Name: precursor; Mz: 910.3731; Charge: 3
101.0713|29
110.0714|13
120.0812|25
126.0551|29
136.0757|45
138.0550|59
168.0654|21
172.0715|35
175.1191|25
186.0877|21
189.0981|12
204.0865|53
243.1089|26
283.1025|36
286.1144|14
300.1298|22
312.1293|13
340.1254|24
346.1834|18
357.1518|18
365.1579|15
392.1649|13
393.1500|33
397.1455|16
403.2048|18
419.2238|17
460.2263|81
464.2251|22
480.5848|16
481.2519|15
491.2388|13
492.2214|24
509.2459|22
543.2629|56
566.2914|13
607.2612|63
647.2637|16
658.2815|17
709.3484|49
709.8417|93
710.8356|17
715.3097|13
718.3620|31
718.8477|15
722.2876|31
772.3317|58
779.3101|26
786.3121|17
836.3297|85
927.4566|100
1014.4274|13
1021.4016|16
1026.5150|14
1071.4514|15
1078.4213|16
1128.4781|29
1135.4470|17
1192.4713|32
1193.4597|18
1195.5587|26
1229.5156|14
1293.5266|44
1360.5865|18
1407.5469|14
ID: GNQGGGQGFAGNNYNTGGGGQGGN(+0.98)M(+15.99)GGGNR
How sure: confident, 99%
Modified residues: deamidation on N24 and oxidation on M25 | Elemental formula: C105H157N41O44S | Theoretical neutral mass: 2728.1029 Da | Matched intensity: 55% | Organism: Drosophila melanogaster | Residues whose order the peaks leave open: G1-N2, G5-N15, G20-Q21, G28-N29
Ions assigned:
101.0713|29 [immonium Q]
110.0714|13 [none]
120.0812|25 [immonium F]
126.0551|29 [none]
136.0757|45 [immonium Y]
138.0550|59 [none]
168.0654|21 [none]
172.0715|35 [b2]
175.1191|25 [y1]
186.0877|21 [int(QG)]
189.0981|12 [none]
204.0865|53 [none]
243.1089|26 [int(NQ)]
283.1025|36 [b3-NH3]
286.1144|14 [int(GNN)]
300.1298|22 [b3]
312.1293|13 [none]
340.1254|24 [b4-NH3]
346.1834|18 [y3]
357.1518|18 [b4]
365.1579|15 [none]
392.1649|13 [none]
393.1500|33 [none]
397.1455|16 [b5-NH3]
403.2048|18 [y4]
419.2238|17 [none]
460.2263|81 [y5]
464.2251|22 [none]
480.5848|16 [none]
481.2519|15 [none]
491.2388|13 [none]
492.2214|24 [none]
509.2459|22 [none]
543.2629|56 [y6-CH4SO]
566.2914|13 [none]
607.2612|63 [y6]
647.2637|16 [y15²⁺]
658.2815|17 [none]
709.3484|49 [none]
709.8417|93 [none]
710.8356|17 [none]
715.3097|13 [y8-CH4SO]
718.3620|31 [none]
718.8477|15 [none]
722.2876|31 [y7]
772.3317|58 [y9-CH4SO]
779.3101|26 [y8]
786.3121|17 [b9-NH3]
836.3297|85 [y9]
927.4566|100 [none]
1014.4274|13 [y12-CH4SO]
1021.4016|16 [y11]
1026.5150|14 [none]
1071.4514|15 [y13-CH4SO]
1078.4213|16 [y12]
1128.4781|29 [y14-CH4SO]
1135.4470|17 [y13]
1192.4713|32 [y14]
1193.4597|18 [none]
1195.5587|26 [none]
1229.5156|14 [y15-CH4SO]
1293.5266|44 [y15]
1360.5865|18 [none]
1407.5469|14 [none]

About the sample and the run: The sample was obtained from Drosophila melanogaster. The digesting enzyme was trypsin. The instrument in this experiment was Q Exactive; ions were fragmented by HCD.